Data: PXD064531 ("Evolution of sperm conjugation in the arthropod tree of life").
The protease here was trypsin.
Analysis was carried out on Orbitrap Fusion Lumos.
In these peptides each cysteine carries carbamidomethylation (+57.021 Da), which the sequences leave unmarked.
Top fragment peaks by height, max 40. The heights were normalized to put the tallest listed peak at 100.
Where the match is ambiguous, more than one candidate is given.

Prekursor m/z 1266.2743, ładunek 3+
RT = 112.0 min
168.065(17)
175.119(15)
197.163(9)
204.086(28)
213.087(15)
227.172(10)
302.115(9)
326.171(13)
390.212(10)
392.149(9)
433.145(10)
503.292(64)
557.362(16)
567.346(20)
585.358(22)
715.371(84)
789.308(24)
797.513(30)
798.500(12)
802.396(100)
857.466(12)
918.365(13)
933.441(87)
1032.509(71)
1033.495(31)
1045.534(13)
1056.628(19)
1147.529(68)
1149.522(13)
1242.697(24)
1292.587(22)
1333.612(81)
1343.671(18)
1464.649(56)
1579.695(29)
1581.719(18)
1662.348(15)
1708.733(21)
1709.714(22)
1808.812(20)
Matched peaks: [(175.119, "y1"), (390.212, "y3"), (503.292, "y4"), (715.371, "y6"), (802.396, "y7"), (933.441, "y8"), (1032.509, "y9"), (1147.529, "y10"), (1333.612, "y11"), (1464.649, "y12"), (1579.695, "y13"), (1708.733, "y14"), (585.358, "b5"), (797.513, "b7"), (857.466, "b16++"), (567.346, "b5-H2O"), (1581.719, "b28-NH3++"), (557.362, "a5"), (213.087, "int PD"), (302.115, "int WD"), (326.171, "int PDI")]
Peptide: KIETIIVKPDAGDFADEFVEDMWDVMSPDITNR (90%)
Modified residues: none
Elemental formula: C168H258N40O56S2
Calculated monoisotopic mass: 3795.8012 Da
Precursor error: -0.0 ppm
Bond coverage: 15 of 32
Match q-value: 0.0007
Protein: Uncharacterized protein (g.23425, A0A1B6G8Q9)
Order taken from the database: K1-I5, I6-V7, K8-D16, E17-V19, P28-D29, T31-N32